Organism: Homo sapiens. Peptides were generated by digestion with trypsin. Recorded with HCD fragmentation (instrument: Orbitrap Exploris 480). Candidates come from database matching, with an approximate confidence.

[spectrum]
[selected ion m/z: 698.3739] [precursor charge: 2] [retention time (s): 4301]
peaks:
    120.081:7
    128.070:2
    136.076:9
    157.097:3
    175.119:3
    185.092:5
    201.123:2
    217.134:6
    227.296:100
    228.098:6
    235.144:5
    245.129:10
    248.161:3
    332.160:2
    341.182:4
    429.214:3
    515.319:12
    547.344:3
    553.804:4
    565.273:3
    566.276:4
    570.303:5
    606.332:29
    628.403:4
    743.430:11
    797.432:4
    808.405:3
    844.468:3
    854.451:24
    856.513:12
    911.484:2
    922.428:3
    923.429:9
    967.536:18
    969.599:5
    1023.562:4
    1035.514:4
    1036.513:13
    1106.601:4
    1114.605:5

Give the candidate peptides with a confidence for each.
1. PSPFIGNLTFFR (0.99)

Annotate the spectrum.
606.332 (y10(2+)); 854.451 (y7); 967.536 (y8); 120.081 (imm. F); 185.092 (b2); 1114.605 (y9); 570.303 (y4); 797.432 (y6); 175.119 (y1); 429.214 (b4); 157.097 (a2); 332.160 (int. SPF)